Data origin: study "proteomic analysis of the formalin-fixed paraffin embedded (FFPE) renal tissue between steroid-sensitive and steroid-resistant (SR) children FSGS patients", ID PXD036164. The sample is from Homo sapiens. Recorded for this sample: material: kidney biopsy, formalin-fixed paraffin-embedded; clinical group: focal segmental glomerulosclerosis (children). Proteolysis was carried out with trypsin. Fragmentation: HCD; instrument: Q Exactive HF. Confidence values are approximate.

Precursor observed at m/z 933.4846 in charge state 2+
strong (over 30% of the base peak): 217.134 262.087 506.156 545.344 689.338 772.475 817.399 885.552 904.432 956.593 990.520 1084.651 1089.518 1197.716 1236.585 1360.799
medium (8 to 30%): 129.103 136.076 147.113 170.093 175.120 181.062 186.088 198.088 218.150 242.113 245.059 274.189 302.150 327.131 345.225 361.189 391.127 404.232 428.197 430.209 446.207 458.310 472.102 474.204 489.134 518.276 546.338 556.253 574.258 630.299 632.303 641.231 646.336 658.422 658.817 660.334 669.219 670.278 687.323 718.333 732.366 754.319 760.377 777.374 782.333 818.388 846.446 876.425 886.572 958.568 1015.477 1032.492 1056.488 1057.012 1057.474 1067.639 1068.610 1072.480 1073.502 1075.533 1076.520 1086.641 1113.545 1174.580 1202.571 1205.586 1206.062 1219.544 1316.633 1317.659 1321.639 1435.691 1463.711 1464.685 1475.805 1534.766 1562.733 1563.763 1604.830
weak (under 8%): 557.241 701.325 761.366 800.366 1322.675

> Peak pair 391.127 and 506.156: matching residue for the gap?
It works out to 115.029, which fits aspartate (D) (residue mass 115.027).

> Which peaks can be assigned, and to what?
136.08 imm Y | 175.12 y_1 | 198.09 b_2-CH4SO | 245.06 b_2-NH3 | 262.09 b_2 | 274.19 y_2 | 327.13 b_3-CH4SO | 345.23 y_3 | 391.13 b_3 | 458.31 y_4 | 489.13 b_4-NH3 | 506.16 b_4 | 545.34 y_5 | 658.42 y_6 | 669.22 b_5 | 772.48 y_7 | 885.55 y_8 | 956.59 y_9 | 1084.65 y_10 | 1360.80 y_12

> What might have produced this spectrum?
{"NM(ox)EDYLQALNISLAVR": 0.99}
Looks chimeric with: SGPFGQIFRPDNFVFGQSGAGNNWAK/3 at m/z 933.46, with 147.11 y_1 | 218.15 y_2 | 242.11 b_3 | 404.23 y_3 | 446.21 b_5 | 518.28 y_4 | 689.34 y_6 | 760.38 y_7 | 817.40 y_8 | 904.43 y_9 | 990.52 b_9 | 1032.49 y_10 | 1236.59 y_12 | 1316.63 b_12 | 1463.71 b_13